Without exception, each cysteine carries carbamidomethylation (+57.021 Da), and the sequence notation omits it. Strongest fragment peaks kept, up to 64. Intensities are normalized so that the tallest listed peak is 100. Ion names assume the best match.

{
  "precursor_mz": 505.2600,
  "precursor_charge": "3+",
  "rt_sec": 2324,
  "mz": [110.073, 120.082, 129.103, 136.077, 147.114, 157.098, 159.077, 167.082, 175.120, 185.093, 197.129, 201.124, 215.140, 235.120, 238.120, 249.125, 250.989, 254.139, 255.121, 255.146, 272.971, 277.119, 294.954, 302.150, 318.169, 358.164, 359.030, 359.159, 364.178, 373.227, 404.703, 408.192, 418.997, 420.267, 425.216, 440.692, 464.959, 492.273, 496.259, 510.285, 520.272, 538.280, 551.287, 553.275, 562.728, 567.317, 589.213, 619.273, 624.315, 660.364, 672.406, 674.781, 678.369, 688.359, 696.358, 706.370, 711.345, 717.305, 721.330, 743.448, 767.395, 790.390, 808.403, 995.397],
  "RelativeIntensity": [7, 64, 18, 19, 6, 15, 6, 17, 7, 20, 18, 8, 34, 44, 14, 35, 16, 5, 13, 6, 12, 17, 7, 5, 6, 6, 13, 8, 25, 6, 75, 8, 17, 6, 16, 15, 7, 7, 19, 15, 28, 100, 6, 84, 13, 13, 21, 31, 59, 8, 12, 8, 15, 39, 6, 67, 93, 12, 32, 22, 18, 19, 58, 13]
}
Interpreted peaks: 175.120 = y1+ +R, 425.216 = y3+ +YS, 496.259 = y4+ +A, 553.275 = y5+ +G, 624.315 = y6+ +A, 711.345 = y7+ +S, 808.403 = y8+ +P, 404.703 = y8++, 235.120 = b2+ +HP, 538.280 = b5+ +FGV, 318.169 = b6++ +P, 706.370 = b7+ +A, 408.192 = y3-NH3+, 790.390 = y8-H2O+, 364.178 = b3-H2O+, 520.272 = b5-H2O+, 688.359 = b7-H2O+, 510.285 = a5+, 129.103 = internal GV-CO, 157.098 = internal GV, 159.077 = internal SA, 167.082 = internal PS-H2O, 185.093 = internal PS, 197.129 = internal VP, 302.150 = internal PFG, 110.073 = immonium H, 120.082 = immonium F, 136.077 = immonium Y
Peptide call: HPFGVPAPSAGAYSR
Est. probability: 0.99
Modifications: none; Theoretical neutral mass: 1512.7474 Da; Explained intensity: 66%; Protein match: Protein c-Fos (FOS, P01100); Species: Homo sapiens; Residues whose order the peaks leave open: H1-P2, F3-V5, Y13-S14

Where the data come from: The specimen is from Homo sapiens. Ions fragmented via HCD.